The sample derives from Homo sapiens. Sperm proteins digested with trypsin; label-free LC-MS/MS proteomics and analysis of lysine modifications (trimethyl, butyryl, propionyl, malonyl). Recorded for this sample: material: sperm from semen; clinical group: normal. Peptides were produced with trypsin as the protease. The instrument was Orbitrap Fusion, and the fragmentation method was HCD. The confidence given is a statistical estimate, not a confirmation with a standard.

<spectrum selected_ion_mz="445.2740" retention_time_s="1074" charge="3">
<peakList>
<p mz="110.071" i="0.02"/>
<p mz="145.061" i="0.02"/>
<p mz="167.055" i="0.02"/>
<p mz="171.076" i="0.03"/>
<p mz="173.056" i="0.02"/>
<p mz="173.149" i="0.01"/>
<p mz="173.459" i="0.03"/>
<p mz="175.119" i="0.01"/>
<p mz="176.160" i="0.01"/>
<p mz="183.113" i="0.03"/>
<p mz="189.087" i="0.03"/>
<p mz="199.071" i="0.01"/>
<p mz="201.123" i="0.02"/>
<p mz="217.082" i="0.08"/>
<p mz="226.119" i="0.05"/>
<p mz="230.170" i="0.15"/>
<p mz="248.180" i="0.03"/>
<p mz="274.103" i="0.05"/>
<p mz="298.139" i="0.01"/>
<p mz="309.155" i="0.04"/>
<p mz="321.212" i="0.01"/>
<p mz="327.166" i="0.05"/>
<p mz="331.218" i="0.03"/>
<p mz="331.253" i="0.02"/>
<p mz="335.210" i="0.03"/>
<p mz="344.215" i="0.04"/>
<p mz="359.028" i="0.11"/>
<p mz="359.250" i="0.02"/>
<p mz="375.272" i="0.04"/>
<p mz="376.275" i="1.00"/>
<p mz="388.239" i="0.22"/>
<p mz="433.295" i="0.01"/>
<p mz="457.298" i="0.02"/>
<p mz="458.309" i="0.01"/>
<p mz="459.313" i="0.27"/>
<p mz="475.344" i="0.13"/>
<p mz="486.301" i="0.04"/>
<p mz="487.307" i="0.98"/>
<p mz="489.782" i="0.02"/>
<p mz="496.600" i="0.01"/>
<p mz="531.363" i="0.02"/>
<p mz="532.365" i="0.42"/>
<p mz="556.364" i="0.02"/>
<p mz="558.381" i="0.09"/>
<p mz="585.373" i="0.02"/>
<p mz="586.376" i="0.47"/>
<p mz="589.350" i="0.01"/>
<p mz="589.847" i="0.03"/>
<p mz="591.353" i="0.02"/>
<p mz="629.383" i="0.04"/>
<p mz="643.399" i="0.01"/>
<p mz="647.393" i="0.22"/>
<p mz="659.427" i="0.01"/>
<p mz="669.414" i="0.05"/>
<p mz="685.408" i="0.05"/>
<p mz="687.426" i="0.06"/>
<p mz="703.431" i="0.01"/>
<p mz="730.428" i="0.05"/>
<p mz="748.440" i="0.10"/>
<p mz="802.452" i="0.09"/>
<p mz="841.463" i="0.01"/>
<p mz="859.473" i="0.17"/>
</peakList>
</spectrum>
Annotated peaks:
mz,ion
376.28,y1
487.31,b3
586.38,b4
532.37,y3
459.31,a3
388.24,b2
647.39,y4
859.47,b7
230.17,tag ion
475.34,y2
748.44,y5
802.45,b6
558.38,a4
217.08,int TD
687.43,b5
730.43,y5-H2O
669.41,b5-H2O
274.10,int TDG
629.38,y4-H2O
331.22,b1
183.11,int VT-H2O
189.09,int TD-CO
359.25,y1-NH3
145.06,int DG-CO
173.06,int DG
201.12,int VT
659.43,a5
199.07,int TD-H2O
841.46,b7-H2O
Call: (tmt)-TGVVTDGVK(tmt), 0.99
Chemical formula: C53[13C]8H106N12[15N]2O18
Mass error: -1.3 ppm
Backbone bonds with an ion: 8 of 8
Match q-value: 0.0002
Protein: Electron transfer flavoprotein subunit beta (ETFB, P38117)
Protein's organism: Homo sapiens